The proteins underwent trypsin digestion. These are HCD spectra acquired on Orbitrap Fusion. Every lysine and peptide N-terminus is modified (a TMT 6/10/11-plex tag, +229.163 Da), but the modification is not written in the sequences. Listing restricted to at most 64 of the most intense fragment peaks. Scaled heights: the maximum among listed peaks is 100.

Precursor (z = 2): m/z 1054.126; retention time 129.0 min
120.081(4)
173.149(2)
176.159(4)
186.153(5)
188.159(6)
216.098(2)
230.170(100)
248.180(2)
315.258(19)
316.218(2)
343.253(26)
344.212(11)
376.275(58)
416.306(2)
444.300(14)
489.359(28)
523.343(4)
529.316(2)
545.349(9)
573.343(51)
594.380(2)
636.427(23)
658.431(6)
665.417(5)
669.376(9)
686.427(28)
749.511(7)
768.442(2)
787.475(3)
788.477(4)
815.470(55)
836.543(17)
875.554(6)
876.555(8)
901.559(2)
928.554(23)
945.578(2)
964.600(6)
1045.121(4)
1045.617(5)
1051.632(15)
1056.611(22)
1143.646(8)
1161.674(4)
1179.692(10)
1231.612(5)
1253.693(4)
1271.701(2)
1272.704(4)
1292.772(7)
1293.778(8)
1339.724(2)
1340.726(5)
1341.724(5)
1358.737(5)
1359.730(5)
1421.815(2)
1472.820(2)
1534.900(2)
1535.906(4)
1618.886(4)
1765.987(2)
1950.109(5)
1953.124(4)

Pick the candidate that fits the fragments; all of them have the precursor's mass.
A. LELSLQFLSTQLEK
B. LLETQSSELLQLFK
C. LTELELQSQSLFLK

Result: C, LTELELQSQSLFLK. Matches among the b and y ions: 2 for A, 7 for B and 22 for C.

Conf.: 99%
Marked peaks: 230.17 (cleaved tag) | 376.28 (y(1)) | 815.47 (b(5)) | 573.34 (b(3)) | 489.36 (y(2)) | 686.43 (b(4)) | 343.25 (b(1)) | 636.43 (y(3)) | 928.55 (b(6)) | 1056.61 (b(7)) | 315.26 (a(1)) | 836.54 (y(5)) | 1051.63 (y(7)) | 444.30 (b(2)) | 1179.69 (y(8)) | 545.35 (a(3)) | 1293.78 (y(9) M+1) | 1143.65 (b(8)) | 749.51 (y(4)) | 1292.77 (y(9)) | 964.60 (y(6)) | 658.43 (a(4)) | 1045.62 (parent-NH3²⁺) | 1341.72 (b(10)-H2O M+1) | 1359.73 (b(10) M+1) | 1358.74 (b(10)) | 1340.73 (b(10)-H2O) | 120.08 (imm. F) | 1161.67 (y(8)-H2O) | 1535.91 (y(11) M+1) | 1618.89 (b(12)) | 1045.12 (parent-H2O²⁺) | 1253.69 (b(9)-H2O) | 787.48 (a(5)) | 1534.90 (y(11)) | 416.31 (a(2)) | 216.10 (internal QS) | 1271.70 (b(9)) | 1421.82 (y(10))